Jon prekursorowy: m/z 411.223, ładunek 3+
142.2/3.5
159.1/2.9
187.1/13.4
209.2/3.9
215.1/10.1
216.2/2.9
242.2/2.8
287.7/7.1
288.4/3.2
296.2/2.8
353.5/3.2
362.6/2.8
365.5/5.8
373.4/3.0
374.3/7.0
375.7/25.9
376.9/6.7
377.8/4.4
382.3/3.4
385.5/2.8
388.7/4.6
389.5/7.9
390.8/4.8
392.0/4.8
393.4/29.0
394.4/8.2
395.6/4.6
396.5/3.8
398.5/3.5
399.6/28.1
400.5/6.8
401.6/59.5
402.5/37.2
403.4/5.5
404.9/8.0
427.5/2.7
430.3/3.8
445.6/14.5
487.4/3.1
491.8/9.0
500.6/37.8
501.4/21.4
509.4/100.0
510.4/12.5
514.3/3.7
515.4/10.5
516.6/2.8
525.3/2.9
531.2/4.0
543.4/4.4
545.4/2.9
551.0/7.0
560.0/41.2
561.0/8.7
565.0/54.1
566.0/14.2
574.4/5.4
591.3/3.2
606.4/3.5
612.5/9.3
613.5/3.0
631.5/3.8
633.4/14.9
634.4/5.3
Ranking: {"LTQSLDSDKPK": "confident"}
Modified residues: none
Monoisotopic mass: 1230.6456 Da
Matched intensity: 34%
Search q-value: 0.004
Observed mass: 1230.647 Da
Peak labels:
142.2/3.5 = ?
159.1/2.9 = ?
187.1/13.4 = a2 or y3++
209.2/3.9 = ?
215.1/10.1 = b2
216.2/2.9 = ?
242.2/2.8 = ?
287.7/7.1 = ?
288.4/3.2 = ?
296.2/2.8 = ?
353.5/3.2 = ?
362.6/2.8 = ?
365.5/5.8 = ?
373.4/3.0 = ?
374.3/7.0 = ?
375.7/25.9 = ?
376.9/6.7 = ?
377.8/4.4 = ?
382.3/3.4 = ?
385.5/2.8 = ?
388.7/4.6 = ?
389.5/7.9 = ?
390.8/4.8 = ?
392.0/4.8 = ?
393.4/29.0 = ?
394.4/8.2 = ?
395.6/4.6 = ?
396.5/3.8 = ?
398.5/3.5 = ?
399.6/28.1 = ?
400.5/6.8 = ?
401.6/59.5 = y7++
402.5/37.2 = ?
403.4/5.5 = ?
404.9/8.0 = ?
427.5/2.7 = ?
430.3/3.8 = b4
445.6/14.5 = y8++
487.4/3.1 = y4
491.8/9.0 = ?
500.6/37.8 = ?
501.4/21.4 = ?
509.4/100.0 = y9++
510.4/12.5 = ?
514.3/3.7 = ?
515.4/10.5 = ?
516.6/2.8 = ?
525.3/2.9 = ?
531.2/4.0 = ?
543.4/4.4 = ?
545.4/2.9 = ?
551.0/7.0 = ?
560.0/41.2 = y10++
561.0/8.7 = ?
565.0/54.1 = ?
566.0/14.2 = ?
574.4/5.4 = y5
591.3/3.2 = ?
606.4/3.5 = ?
612.5/9.3 = ?
613.5/3.0 = ?
631.5/3.8 = ?
633.4/14.9 = ?
634.4/5.3 = ?

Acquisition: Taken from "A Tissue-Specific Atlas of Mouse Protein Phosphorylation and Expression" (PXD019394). The sample comes from Mus musculus. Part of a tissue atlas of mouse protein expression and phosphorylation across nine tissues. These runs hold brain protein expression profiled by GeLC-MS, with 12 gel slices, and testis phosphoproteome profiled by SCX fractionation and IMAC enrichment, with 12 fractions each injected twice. Conditions of this sample: run type: fraction series; material: brain; extract: whole proteome, in-gel tryptic digest; fraction: 3. Digestion enzyme: trypsin. Mass spectrometer: LTQ Orbitrap. Fragmentation method: CID. Expect fragment mass errors of up to 0.5 m/z.